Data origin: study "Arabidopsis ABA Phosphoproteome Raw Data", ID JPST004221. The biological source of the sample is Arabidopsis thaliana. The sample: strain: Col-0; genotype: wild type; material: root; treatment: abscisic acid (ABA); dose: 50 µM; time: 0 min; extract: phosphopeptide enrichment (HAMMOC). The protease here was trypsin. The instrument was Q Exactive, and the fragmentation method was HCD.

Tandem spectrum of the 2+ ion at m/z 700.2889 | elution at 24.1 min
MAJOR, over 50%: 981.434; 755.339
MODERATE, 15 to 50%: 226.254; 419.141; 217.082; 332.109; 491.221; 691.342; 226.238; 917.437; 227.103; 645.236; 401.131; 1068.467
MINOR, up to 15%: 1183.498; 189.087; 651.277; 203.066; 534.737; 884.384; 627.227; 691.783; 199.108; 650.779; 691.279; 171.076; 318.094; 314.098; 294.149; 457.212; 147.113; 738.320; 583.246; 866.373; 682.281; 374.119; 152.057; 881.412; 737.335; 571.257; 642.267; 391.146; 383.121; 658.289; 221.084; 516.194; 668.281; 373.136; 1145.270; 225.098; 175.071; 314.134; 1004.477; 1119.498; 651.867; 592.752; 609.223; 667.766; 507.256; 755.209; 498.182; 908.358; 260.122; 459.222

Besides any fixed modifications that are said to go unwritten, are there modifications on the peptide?
Yes, this peptide carries oxidation on M11.

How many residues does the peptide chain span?
12 residues long.

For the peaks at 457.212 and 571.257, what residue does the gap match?
The residue mass of asparagine (N) is 114.043, which matches the gap of 114.045.

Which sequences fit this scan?
TDDSPEPSNYM(+15.99)K, probability 0.99

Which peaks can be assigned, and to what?
y1 147.113
DS-CO internal 175.071
a2 189.087
PE-CO internal 199.108
DS internal 203.066
b2 217.082
PE internal 227.103
y2 294.149
b3-H2O 314.098
SPE internal 314.134
DDS internal 318.094
b3 332.109
a4 391.146
b4-H2O 401.131
b4 419.141
y3 457.212
y8-CH4SO(2+) 459.222
y8(2+) 491.221
b5-H2O 498.182
y4-CH4SO 507.256
b5 516.194
y9(2+) 534.737
y4 571.257
y10-H2O(2+) 583.246
b6-H2O 627.227
b6 645.236
y5 658.289
prec-H2O(2+) 691.279
y6-CH4SO 691.342
prec-H2O(2+) iso1 691.783
y6-H2O 737.335
y6-NH3 738.320
y6 755.339
y7-H2O 866.373
y7 884.384
y8-CH4SO 917.437
y8 981.434
y9 1068.467
y10-CH4SO 1119.498
y10 1183.498